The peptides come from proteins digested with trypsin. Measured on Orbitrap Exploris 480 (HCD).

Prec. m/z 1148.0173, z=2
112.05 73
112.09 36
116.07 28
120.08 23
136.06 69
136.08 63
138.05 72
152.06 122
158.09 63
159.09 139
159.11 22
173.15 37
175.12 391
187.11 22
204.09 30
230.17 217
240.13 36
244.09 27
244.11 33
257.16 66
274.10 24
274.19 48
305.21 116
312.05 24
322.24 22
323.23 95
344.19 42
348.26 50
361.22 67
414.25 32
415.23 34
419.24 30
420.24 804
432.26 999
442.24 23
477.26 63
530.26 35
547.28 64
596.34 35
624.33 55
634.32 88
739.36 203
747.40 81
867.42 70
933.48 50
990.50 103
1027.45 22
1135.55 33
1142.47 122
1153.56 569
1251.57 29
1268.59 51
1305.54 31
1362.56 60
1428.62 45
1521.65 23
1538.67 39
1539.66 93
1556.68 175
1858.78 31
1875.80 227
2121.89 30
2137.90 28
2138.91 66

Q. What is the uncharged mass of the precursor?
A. 2294.020 Da = 2 × (m/z − 1.00728).

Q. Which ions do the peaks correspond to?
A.
* 175.12 = y1
* 274.19 = y2
* 361.22 = y3
* 432.26 = y4
* 547.28 = y5
* 634.32 = y6
* 747.40 = y7
* 933.48 = y8
* 990.50 = y9
* 1153.56 = y10
* 1268.59 = y11
* 1428.62 = y12
* 1556.68 = y13
* 1875.80 = y16
* 420.24 = b1
* 477.26 = b2
* 624.33 = b3
* 739.36 = b4
* 867.42 = b5
* 1027.45 = b6
* 1142.47 = b7
* 1305.54 = b8
* 1362.56 = b9
* 158.09 = y1-NH3
* 257.16 = y2-NH3
* 344.19 = y3-NH3
* 414.25 = y4-H2O
* 415.23 = y4-NH3
* 530.26 = y5-NH3
* 1135.55 = y10-H2O
* 1251.57 = y11-NH3
* 1538.67 = y13-H2O
* 1539.66 = y13-NH3
* 1858.78 = y16-NH3
* 596.34 = a3
* 159.11 = int(SV-CO)
* 187.11 = int(SV)
* 244.09 = int(DQ)
* 244.11 = int(GW)
* 274.10 = int(SDA)
* 112.09 = imm R-NH3
* 120.08 = imm F
* 136.08 = imm Y
* 159.09 = imm W
* 305.21 = tag ion

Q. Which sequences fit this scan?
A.
#1 [+304.2071]-N[+0.9840]GFDQC[+57.0215]DYGWLSDASVR: 0.99

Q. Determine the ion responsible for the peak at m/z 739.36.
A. Identity of m/z 739.36: b4 - the first 4 residues (NGFD), charge 1+.

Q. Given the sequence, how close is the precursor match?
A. Theoretical m/z = 1148.0190, thus error = -1.5 ppm.

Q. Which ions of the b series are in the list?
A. b1, b2, b3, b4, b5, b6, b7, b8 and b9.